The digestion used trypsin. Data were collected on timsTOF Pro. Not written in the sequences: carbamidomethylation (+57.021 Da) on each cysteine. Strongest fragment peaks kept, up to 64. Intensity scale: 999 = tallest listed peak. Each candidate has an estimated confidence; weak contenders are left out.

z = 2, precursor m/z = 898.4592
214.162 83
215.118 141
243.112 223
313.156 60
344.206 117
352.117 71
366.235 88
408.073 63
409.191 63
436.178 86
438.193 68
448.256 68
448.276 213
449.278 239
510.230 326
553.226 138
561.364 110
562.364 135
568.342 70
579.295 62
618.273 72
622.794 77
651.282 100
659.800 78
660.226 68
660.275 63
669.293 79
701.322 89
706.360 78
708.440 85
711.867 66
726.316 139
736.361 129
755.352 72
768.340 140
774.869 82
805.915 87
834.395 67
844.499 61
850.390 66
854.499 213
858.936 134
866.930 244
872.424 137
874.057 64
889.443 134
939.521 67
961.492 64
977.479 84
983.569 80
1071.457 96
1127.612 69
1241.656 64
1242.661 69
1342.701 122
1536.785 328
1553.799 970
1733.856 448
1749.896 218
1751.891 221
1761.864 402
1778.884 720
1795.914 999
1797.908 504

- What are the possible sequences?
  NAGPNTNGSQFFITTVK
Assignment confidence: almost certain, 99%
Lower-ranked matches: nothing close

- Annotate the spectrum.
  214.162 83 none
215.118 141 a3
243.112 223 b3
313.156 60 none
344.206 117 none
352.117 71 none
366.235 88 none
408.073 63 none
409.191 63 none
436.178 86 none
438.193 68 none
448.256 68 none
448.276 213 y4
449.278 239 none
510.230 326 none
553.226 138 none
561.364 110 y5
562.364 135 none
568.342 70 none
579.295 62 none
618.273 72 none
622.794 77 none
651.282 100 b7-H2O
659.800 78 none
660.226 68 none
660.275 63 none
669.293 79 b7
701.322 89 none
706.360 78 none
708.440 85 y6
711.867 66 none
726.316 139 b8
736.361 129 none
755.352 72 none
768.340 140 none
774.869 82 none
805.915 87 y15++
834.395 67 none
844.499 61 none
850.390 66 none
854.499 213 none
858.936 134 none
866.930 244 none
872.424 137 none
874.057 64 none
889.443 134 parent-H2O++
939.521 67 none
961.492 64 none
977.479 84 none
983.569 80 y8
1071.457 96 b11-NH3
1127.612 69 y10
1241.656 64 y11
1242.661 69 y11 13C
1342.701 122 y12
1536.785 328 y14-NH3
1553.799 970 y14
1733.856 448 none
1749.896 218 none
1751.891 221 none
1761.864 402 none
1778.884 720 none
1795.914 999 none
1797.908 504 none

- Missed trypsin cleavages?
  None present.

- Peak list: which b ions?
  b3, b7 and b8.

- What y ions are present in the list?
  y4, y5, y6, y8, y10, y11, y12, y14 and y15.